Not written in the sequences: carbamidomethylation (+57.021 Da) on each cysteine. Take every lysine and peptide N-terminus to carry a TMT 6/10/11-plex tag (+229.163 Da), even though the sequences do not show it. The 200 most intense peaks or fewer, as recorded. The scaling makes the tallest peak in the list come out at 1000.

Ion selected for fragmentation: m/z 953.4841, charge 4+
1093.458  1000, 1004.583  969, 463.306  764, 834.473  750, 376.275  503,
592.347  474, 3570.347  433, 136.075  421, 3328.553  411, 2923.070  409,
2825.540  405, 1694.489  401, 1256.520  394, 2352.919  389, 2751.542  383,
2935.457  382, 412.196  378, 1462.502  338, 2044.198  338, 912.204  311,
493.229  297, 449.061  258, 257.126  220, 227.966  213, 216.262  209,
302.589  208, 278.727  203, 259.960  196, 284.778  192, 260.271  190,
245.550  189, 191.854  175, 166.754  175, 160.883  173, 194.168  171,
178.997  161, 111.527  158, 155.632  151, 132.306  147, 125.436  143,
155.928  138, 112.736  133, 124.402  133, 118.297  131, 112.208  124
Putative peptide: MNEDTGTDYITPWQLSQVVDGGGIGIIEESK (60%) / something unlisted (40%)
Observed mass: 3809.907 Da
Interpreted peaks: 376.275 y1 | 463.306 y2 | 592.347 y3 | 834.473 y5 | 1004.583 y7 | 1093.458 b8 | 1256.520 b9 | 412.196 internal PWQ | 493.229 internal TDYI | 136.075 Y immonium

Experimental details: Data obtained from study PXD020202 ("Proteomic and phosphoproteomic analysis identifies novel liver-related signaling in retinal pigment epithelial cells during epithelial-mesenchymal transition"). The material is from Homo sapiens. Proteolytic enzyme: trypsin. Mass spectrometer: Q Exactive. Fragment m/z values are singly charged equivalents where a charge could be assigned, and as recorded otherwise.